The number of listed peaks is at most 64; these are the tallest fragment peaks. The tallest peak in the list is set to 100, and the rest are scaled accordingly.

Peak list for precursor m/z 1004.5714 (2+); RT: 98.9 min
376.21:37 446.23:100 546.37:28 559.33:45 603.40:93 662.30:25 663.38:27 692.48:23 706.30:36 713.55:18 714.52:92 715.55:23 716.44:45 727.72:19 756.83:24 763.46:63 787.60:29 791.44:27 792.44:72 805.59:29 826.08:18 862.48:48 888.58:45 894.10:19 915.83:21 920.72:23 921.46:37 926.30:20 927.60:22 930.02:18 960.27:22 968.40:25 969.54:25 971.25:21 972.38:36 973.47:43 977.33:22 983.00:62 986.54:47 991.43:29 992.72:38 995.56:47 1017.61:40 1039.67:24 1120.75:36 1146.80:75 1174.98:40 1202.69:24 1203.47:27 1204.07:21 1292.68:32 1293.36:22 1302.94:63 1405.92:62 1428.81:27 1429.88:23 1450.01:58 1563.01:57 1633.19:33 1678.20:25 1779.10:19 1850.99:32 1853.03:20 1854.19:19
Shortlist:
#1 (tmt)-TDIFGVEETAIGK(ac)K(tmt): very strong
Modified residues: a TMT 6/10/11-plex tag on the N-terminus, acetylation on K13 and a TMT 6/10/11-plex tag on K14; Elemental formula: C85[13C]8H152N18[15N]2O28; Matched intensity: 49%; Bond coverage: 12 of 13; Source protein: Splicing factor 3A subunit 1 (SF3A1, Q15459); Position in protein: 474-487; Organism: Homo sapiens; Observed mass: 2007.128 Da
Annotation: {"376.21": "y1", "546.37": "y2", "603.40": "y3", "716.44": "y4", "787.60": "y5", "888.58": "y6", "1017.61": "y7", "1146.80": "y8", "1302.94": "y10", "1450.01": "y11", "1563.01": "y12", "446.23": "b2", "559.33": "b3", "706.30": "b4", "763.46": "b5", "862.48": "b6", "991.43": "b7", "1120.75": "b8", "1292.68": "b10", "1405.92": "b11", "973.47": "b7-H2O", "1203.47": "b9-H2O", "995.56": "p-H2O++"}

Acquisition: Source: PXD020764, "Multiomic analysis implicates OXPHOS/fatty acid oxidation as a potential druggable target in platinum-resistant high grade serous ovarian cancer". Sample origin: Homo sapiens. Sample conditions: material: cells; health: high grade serous ovarian cancer; extract: acetyl-lysine peptide enrichment (acetylome); multiplexed conditions: cell line pairs (platinum-sensitive and resistant), carboplatin 8 h, 24 h or vehicle, plus bridge channel. The enzyme used for digestion was trypsin. For these measurements the instrument was Orbitrap Fusion and fragmentation was done by CID. MS2 resolution: low (0.5 m/z tolerance).